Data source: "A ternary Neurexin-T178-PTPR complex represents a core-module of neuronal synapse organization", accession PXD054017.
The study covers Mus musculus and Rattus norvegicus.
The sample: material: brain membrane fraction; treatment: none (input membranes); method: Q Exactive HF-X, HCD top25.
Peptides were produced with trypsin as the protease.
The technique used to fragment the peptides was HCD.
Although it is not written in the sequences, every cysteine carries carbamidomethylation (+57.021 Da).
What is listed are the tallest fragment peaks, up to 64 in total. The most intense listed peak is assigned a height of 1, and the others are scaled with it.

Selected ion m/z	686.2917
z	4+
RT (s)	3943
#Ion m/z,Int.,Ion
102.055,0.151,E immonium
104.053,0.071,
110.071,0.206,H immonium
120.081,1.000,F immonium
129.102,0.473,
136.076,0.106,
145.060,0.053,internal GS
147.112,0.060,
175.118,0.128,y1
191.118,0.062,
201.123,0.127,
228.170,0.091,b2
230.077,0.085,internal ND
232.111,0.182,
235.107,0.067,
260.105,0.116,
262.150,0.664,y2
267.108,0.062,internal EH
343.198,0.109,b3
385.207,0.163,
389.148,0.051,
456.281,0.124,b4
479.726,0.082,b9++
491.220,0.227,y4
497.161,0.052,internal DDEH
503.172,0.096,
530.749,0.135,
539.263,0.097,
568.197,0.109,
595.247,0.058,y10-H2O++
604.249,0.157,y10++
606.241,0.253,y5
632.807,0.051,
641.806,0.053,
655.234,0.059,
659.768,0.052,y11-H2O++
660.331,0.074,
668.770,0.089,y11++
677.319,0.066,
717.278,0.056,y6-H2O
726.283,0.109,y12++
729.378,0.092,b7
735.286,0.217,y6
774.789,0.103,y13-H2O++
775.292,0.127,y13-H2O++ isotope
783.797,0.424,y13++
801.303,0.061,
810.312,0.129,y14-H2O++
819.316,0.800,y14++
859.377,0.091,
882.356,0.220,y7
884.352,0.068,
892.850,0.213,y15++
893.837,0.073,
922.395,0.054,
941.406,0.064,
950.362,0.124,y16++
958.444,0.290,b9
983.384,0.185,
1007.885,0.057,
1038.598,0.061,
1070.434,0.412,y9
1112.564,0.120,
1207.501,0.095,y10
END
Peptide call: VKDIGSENDFADDEHSTFEDNDSR (near certain)
Calculated mass: 2741.1325 Da
Intensity explained: 70%
Residues whose order the peaks leave open: V1-K2, G5-E7, S16-T17, N21-D22